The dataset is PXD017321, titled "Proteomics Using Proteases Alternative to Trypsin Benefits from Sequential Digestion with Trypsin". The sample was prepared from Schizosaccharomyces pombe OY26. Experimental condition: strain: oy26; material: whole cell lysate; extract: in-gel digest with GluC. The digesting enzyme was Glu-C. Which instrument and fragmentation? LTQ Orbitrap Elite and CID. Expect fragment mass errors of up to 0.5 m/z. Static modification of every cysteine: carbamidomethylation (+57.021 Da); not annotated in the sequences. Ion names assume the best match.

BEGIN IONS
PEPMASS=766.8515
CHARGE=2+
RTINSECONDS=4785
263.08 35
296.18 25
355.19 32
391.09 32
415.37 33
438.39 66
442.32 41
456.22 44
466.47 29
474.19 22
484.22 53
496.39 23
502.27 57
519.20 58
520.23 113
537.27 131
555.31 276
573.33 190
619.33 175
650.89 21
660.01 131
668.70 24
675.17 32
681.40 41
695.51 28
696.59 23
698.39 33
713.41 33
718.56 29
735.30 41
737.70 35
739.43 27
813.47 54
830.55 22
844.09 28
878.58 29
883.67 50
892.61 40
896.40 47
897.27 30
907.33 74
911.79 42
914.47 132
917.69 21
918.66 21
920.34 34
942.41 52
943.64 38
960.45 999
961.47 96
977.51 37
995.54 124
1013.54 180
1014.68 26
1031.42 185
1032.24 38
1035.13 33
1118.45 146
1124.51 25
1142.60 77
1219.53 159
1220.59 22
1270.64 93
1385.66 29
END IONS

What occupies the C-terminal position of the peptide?
Glutamate (E).

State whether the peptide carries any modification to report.
No modification to report.

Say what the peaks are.
y(2) 263.08
y(3) 391.09
y(4) 520.23
y(5) 619.33
y(8) 960.45
y(9) 1031.42
y(10) 1118.45
y(11) 1219.53
b(4) 415.37
b(5) 502.27
b(6) 573.33
b(9) 914.47
b(10) 1013.54
b(11) 1142.60
b(12) 1270.64
b(13) 1385.66
y(8)-H2O 942.41
b(3)-H2O 296.18
b(5)-H2O 484.22
b(6)-H2O 555.31
b(9)-H2O 896.40
b(10)-H2O 995.54
b(11)-H2O 1124.51
b(9)-H2O 13C 897.27
y(8) 13C 961.47
b(10) 13C 1014.68
y(9) 13C 1032.24
y(11) 13C 1220.59

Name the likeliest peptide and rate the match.
VTITSAPDEVEQDE [99%]

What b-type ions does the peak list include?
b4, b5, b6, b9, b10, b11, b12 and b13.

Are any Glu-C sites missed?
2, C-terminal to E9 and E11.